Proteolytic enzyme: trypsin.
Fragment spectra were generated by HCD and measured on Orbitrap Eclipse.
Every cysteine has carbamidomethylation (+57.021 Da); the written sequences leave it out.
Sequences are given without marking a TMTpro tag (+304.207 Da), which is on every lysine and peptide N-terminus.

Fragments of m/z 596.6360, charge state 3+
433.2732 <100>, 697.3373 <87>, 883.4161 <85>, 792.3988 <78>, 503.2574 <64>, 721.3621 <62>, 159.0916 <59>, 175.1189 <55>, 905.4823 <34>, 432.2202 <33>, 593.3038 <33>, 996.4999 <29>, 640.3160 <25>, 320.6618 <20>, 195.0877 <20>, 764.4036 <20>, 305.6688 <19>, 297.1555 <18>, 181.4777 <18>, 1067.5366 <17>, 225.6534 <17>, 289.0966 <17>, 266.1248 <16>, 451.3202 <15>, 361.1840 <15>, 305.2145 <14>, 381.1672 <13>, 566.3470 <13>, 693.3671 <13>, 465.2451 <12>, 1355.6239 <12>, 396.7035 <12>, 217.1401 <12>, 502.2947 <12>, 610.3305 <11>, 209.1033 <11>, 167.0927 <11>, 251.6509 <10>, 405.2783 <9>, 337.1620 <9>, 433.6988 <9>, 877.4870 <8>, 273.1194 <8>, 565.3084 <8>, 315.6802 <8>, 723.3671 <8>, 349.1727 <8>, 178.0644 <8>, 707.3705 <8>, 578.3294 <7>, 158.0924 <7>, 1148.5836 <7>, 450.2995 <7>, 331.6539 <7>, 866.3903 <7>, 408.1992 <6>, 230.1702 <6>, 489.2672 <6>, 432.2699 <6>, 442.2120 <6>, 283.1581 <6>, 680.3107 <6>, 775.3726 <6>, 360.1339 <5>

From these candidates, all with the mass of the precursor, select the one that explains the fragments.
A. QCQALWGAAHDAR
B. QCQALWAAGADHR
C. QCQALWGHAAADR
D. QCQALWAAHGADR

The peptide is QCQALWGHAAADR (C). Compare the matched b and y ions: 17 for A, 13 for B, 19 for C and 14 for D.

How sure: confident
Fragment matches:
mz,ion
175.1189,y1 +R
361.1840,y3 +AD
432.2202,y4 +A
503.2574,y5 +A
640.3160,y6 +H
320.6618,y6(2+)
697.3373,y7 +G
349.1727,y7(2+)
883.4161,y8 +W
442.2120,y8(2+)
996.4999,y9 +L
1067.5366,y10 +A
1355.6239,y12 +CQ
433.2732,b1 +Q
593.3038,b2 +C
721.3621,b3 +Q
792.3988,b4 +A
905.4823,b5 +L
1148.5836,b7 +WG
158.0924,y1-17
273.1194,y2-17
680.3107,y7-17
866.3903,y8-17
433.6988,y8-17(2+)
775.3726,b4-17
405.2783,a1
565.3084,a2
693.3671,a3
764.4036,a4
877.4870,a5
167.0927,internal-GH-28
195.0877,internal-GH
209.1033,internal-HA
266.1248,internal-GHA
289.0966,internal-CQ
337.1620,internal-GHAA
360.1339,internal-CQA
381.1672,internal-WGH
159.0916,W immonium
305.2145,cleaved tag